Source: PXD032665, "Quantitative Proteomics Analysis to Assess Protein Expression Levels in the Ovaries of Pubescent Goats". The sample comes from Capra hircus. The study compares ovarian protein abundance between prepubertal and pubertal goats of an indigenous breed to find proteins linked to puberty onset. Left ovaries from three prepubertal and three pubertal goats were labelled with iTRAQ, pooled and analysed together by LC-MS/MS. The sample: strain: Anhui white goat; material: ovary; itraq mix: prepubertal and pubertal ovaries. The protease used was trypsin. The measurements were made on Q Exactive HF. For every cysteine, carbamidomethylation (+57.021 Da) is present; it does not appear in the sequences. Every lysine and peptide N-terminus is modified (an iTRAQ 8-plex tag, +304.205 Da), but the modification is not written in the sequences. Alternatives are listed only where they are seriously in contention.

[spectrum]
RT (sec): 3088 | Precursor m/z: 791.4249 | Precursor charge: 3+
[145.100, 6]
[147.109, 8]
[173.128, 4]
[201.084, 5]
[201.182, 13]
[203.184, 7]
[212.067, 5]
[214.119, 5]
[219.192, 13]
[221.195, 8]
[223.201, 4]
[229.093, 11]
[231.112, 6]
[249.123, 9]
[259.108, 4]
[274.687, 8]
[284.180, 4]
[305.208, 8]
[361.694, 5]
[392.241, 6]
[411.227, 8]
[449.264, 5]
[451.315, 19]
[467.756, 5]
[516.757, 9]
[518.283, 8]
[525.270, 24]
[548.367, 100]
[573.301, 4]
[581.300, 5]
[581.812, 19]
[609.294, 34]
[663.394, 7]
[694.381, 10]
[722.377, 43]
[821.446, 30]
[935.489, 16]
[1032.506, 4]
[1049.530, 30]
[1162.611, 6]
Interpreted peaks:
| m/z | ion |
|---|---|
| 451.32 | y1 |
| 548.37 | y2 |
| 274.69 | y2^2 |
| 663.39 | y3 |
| 392.24 | b1 |
| 449.26 | b2 |
| 609.29 | b3 |
| 722.38 | b4 |
| 821.45 | b5 |
| 935.49 | b6 |
| 1049.53 | b7 |
| 1162.61 | b8 |
| 1032.51 | b7-NH3 |
| 581.30 | a3 |
| 694.38 | a4 |
| 214.12 | int VN |
| 229.09 | int NN |
| 231.11 | int FT-H2O |
| 249.12 | int FT |
| 305.21 | whole tag |
Best match: SGCIVNNLAEFTVDPK, probability 99%
Modifications: only the fixed ones
Elemental formula: C90[13C]14H170N26[15N]2O32S
Precursor neutral mass: 2371.253 Da